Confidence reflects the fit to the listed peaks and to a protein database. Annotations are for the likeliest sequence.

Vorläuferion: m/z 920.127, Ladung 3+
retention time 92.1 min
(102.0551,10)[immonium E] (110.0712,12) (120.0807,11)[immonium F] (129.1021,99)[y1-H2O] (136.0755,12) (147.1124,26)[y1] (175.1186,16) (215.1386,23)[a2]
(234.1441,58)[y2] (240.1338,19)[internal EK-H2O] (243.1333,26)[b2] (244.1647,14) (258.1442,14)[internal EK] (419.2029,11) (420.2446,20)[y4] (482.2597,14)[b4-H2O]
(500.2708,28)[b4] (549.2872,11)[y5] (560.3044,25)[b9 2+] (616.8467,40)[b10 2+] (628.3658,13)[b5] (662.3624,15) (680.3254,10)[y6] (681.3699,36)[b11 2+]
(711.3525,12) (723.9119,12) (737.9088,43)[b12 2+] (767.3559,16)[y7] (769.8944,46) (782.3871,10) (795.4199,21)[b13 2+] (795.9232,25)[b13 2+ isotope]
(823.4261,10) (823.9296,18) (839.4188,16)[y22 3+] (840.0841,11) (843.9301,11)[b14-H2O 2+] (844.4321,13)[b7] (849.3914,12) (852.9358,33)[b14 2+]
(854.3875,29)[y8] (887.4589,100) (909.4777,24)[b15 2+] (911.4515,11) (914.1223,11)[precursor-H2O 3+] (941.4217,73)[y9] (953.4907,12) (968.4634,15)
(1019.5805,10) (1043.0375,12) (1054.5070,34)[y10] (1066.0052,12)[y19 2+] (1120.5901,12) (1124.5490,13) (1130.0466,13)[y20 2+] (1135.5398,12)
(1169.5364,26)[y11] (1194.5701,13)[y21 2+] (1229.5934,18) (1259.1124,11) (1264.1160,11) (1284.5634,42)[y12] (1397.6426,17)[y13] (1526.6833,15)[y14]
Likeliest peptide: LEKEKSEFKLEIDDLSSSMESVSK [0.99]
Calculated mass: 2757.3630 Da
Source protein: Myosin-3 (MYH3, P11055)
Taxon: Homo sapiens
Precursor neutral mass: 2757.359 Da
Order taken from the database: L1-E2, S6-E7, F8-K9, S21-V22

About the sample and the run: Sample source (organism): Homo sapiens. Experimental condition: method: strong cation exchange fractionation; extract: strong cation exchange peptide fraction; fraction: SCX fraction X. The digestion used trypsin. Dissociation method: HCD.